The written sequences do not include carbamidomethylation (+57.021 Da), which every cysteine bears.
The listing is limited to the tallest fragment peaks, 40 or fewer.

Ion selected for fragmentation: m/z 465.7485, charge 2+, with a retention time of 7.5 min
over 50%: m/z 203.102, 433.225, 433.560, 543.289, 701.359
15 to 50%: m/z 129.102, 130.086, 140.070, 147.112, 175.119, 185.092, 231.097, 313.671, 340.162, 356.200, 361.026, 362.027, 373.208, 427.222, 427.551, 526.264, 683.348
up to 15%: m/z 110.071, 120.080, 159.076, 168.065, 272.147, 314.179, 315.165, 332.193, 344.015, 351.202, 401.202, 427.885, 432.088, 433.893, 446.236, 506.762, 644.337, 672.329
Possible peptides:
  SDQVKPEK, 0.85
Modifications: none | Molecular formula: C39H67N11O15 | Monoisotopic mass: 929.4818 Da | Error: +0.7 ppm | Explained intensity: 14% | Protein's organism: Homo sapiens | Residues whose order the peaks leave open: S1-K5, P6-E7
Fragment ions: {"y1-H2O+": 129.102, "y1-NH3+": 130.086, "y1+": 147.112, "y6-NH3++": 356.200, "y3+": 373.208}

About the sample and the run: Source organism: Homo sapiens. Digestion enzyme: trypsin. Acquired on Orbitrap Fusion Lumos with HCD.